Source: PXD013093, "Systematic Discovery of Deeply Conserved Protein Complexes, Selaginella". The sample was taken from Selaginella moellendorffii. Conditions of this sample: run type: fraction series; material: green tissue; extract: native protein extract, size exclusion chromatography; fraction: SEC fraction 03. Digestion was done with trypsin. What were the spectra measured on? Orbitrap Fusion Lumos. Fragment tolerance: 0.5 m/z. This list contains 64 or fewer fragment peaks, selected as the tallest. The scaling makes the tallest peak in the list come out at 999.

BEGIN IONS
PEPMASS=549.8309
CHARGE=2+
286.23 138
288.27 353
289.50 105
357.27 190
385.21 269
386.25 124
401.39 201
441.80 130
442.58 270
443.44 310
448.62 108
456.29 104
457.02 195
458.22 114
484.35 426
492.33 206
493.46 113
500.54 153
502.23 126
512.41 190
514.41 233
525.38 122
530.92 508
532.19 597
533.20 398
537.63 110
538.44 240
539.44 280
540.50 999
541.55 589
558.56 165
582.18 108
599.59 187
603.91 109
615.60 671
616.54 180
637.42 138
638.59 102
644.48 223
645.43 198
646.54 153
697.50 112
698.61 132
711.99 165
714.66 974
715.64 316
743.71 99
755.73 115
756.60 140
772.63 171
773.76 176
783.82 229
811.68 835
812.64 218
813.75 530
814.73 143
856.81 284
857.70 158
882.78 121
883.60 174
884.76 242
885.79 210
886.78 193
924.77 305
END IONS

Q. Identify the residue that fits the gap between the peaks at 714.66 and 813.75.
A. The residue matching the gap of 99.09 is valine (V), residue mass 99.07.

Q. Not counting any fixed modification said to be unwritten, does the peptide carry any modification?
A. Modifications to report: none.

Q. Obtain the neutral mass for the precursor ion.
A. 1097.647 Da [(m/z − 1.00728) × 2].

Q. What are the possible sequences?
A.
- ADVVVDVLIR, probability 0.99

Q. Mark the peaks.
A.
m/z 288.27: y(2)
m/z 401.39: y(3)
m/z 500.54: y(4)
m/z 615.60: y(5)
m/z 714.66: y(6)
m/z 813.75: y(7)
m/z 457.02: y(8)^2
m/z 286.23: b(3)
m/z 484.35: b(5)
m/z 599.59: b(6)
m/z 698.61: b(7)
m/z 811.68: b(8)
m/z 924.77: b(9)
m/z 540.50: precursor-H2O^2
m/z 616.54: y(5) M+1
m/z 715.64: y(6) M+1
m/z 812.64: b(8) M+1
m/z 814.73: y(7) M+1

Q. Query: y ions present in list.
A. y2, y3, y4, y5, y6, y7 and y8.

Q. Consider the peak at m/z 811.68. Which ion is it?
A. The ion observed at m/z 811.68 is b(8). It represents the first 8 residues (ADVVVDVL), charge 1+.